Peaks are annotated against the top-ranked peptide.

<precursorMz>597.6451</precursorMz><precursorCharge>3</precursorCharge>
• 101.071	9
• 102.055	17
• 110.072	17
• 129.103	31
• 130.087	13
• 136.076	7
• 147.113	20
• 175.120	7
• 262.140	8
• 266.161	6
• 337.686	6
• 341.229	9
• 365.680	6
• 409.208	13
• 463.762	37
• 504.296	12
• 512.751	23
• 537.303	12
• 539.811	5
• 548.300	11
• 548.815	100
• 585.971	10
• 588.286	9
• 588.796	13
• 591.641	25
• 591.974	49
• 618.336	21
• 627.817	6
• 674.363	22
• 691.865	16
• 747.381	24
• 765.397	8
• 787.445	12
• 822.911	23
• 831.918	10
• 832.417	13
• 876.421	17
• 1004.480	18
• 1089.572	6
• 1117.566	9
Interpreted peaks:
147.113 → y_1 +K
262.140 → y_2 +D
409.208 → y_3 +F
537.303 → y_4 +K
674.363 → y_5 +H
337.686 → y_5^2
787.445 → y_6 +I
341.229 → b_3 +RLA
504.296 → b_4 +Y
618.336 → b_5 +N
747.381 → b_6 +E
876.421 → b_7 +E
1004.480 → b_8 +Q
1117.566 → b_9 +I
627.817 → b_10^2 +H
691.865 → b_11^2 +K
765.397 → b_12^2 +F
822.911 → b_13^2 +D
129.103 → y_1-H2O
130.087 → y_1-NH3
365.680 → b_6-NH3^2
1089.572 → a_9
591.641 → prec-H2O^3
591.974 → prec-NH3^3
266.161 → internal-HK
101.071 → Q immonium
102.055 → E immonium
110.072 → H immonium
136.076 → Y immonium
Peptide: RLAYNEEQIHKFDK - 0.99
Calculated mass: 1789.9111 Da | Explained intensity: 65% | Cleavages seen: 11 of 13 | From protein: Serine/threonine-protein kinase TBK1 (TBK1, Q9UHD2) | Order not fixed by the main ion series: R1-A3

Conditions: Sample origin: Homo sapiens. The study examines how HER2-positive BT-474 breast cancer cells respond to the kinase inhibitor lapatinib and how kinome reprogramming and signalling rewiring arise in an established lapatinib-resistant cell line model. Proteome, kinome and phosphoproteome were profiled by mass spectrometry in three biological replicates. Sample details: material: cultured breast cancer cells. For digestion, trypsin was used. Fragmented by HCD.